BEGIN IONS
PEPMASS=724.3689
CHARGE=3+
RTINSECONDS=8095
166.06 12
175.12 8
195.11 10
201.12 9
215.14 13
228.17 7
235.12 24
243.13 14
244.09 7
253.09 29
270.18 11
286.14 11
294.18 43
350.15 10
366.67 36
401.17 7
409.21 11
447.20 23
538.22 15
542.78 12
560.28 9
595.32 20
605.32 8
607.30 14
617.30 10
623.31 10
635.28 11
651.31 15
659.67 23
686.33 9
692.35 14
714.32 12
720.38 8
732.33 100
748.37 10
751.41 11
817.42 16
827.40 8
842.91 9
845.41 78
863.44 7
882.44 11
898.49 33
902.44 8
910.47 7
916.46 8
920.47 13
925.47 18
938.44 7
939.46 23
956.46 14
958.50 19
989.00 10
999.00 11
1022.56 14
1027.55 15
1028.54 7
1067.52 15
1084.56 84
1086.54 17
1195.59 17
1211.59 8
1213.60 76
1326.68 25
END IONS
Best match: PPHDLGDILEGEFRPGFFK
Estimated probability: 99%
Mods: none; Formula: C102H147N25O28; Monoisotopic mass: 2170.0847 Da; Precursor error: +0.1 ppm; Matched intensity: 70%; Cleavages seen: 11 of 18; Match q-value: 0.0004; Protein match: Pantothenate synthetase (panC, Q1LJM9); Protein positions: 105-123; Protein's organism: Cupriavidus metallidurans; Precursor neutral mass: 2170.085 Da; Termini: one end was not made by the enzyme
Fragment assignments: 195.11: b2 | 215.14: int(LE-CO) | 235.12: int(PH) | 243.13: int(LE) | 253.09: int(HD) | 286.14: int(DLG) | 294.18: y2 | 350.15: int(PHD) | 366.67: b7++ | 401.17: int(DLGD) | 447.20: b4 | 542.78: y9++ | 560.28: b5 | 595.32: y5 | 607.30: y10++ | 635.28: int(PHDLGD) | 659.67: y17+++ | 714.32: b7-H2O | 732.33: b7 | 817.42: a8 | 827.40: b8-H2O | 845.41: b8 | 898.49: y7 | 920.47: y16++ | 939.46: b17++ | 958.50: b9 | 989.00: y17++ | 1084.56: y9 | 1195.59: y10-H2O | 1213.60: y10 | 1326.68: y11

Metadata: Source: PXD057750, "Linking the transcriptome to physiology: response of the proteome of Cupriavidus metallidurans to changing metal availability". Sample from Cupriavidus metallidurans CH34. Cleavage enzyme: trypsin. These are HCD spectra acquired on Orbitrap Exploris 480.